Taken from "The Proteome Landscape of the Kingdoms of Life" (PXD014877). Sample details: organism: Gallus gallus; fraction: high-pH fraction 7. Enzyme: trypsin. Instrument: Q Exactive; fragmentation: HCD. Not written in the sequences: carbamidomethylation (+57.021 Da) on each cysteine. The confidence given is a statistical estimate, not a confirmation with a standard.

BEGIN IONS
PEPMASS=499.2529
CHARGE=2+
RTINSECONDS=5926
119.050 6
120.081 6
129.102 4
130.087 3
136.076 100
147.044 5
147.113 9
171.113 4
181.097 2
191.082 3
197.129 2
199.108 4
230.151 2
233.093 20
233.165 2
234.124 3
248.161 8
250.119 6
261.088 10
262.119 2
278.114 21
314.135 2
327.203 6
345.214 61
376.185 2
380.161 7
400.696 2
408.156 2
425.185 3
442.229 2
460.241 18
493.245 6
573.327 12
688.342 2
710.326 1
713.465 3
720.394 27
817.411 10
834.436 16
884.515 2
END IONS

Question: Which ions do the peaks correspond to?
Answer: y1 +K (147.113); y2 +T (248.161); y3 +P (345.214); y4 +D (460.241); y5 +L (573.327); y6 +F (720.394); y7 +N (834.436); b2 +YN (278.114); b3 +F (425.185); y1-H2O (129.102); y1-NH3 (130.087); y2-H2O (230.151); y3-H2O (327.203); y4-H2O (442.229); y7-NH3 (817.411); b2-NH3 (261.088); b3-NH3 (408.156); a2 (250.119); internal-PT-CO (171.113); internal-PT-H2O (181.097); internal-PT (199.108); internal-NF-CO (234.124); internal-NF (262.119); internal-DPT (314.135); internal-FLD (376.185); Imm-F (120.081); Imm-Y (136.076)

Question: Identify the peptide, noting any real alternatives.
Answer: {"YNFLDPTK": "secure, 99%"}